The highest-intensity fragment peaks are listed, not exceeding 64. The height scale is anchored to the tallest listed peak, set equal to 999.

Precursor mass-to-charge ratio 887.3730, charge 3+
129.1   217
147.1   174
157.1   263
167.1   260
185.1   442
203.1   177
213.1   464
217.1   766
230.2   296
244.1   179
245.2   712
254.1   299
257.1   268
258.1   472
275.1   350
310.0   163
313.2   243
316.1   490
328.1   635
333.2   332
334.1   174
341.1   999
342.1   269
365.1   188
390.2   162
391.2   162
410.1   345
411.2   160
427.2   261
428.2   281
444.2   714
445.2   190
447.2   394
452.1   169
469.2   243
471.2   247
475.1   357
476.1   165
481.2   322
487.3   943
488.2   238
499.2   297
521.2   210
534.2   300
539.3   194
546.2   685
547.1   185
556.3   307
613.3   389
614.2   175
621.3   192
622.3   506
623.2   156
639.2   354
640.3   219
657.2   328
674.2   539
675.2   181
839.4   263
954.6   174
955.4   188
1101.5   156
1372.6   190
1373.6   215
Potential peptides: {"DDPFAQPDQSAPSSFDSLTS(+79.97)PDQK": 0.65, "DDPFAQPDQSAPSSFDS(+79.97)LTSPDQK": 0.25}
Observed mass: 2659.097 Da
Fragment assignments for the leading candidate:
* 147.1 = y1
* 275.1 = y2
* 390.2 = y3
* 487.3 = y4
* 244.1 = y4^2+
* 955.4 = y8
* 328.1 = b3
* 475.1 = b4
* 546.2 = b5
* 674.2 = b6
* 1101.5 = b10
* 129.1 = y1-18
* 257.1 = y2-18
* 258.1 = y2-17
* 469.2 = y4-18
* 556.3 = y5-98
* 1373.6 = y12-18
* 310.0 = b3-18
* 203.1 = a2
* 447.2 = a4
* 657.2 = b6-17 or y6-98
* 488.2 = y4 isotope
* 547.1 = b5 isotope
* 675.2 = b6 isotope

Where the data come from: The biological material was derived from Mus musculus. Experimental condition: material: endothelial cells; extract: phosphopeptide enrichment, TiO2. Instrument for these spectra: Orbitrap Fusion Lumos. Fragment tolerance: 0.5 m/z.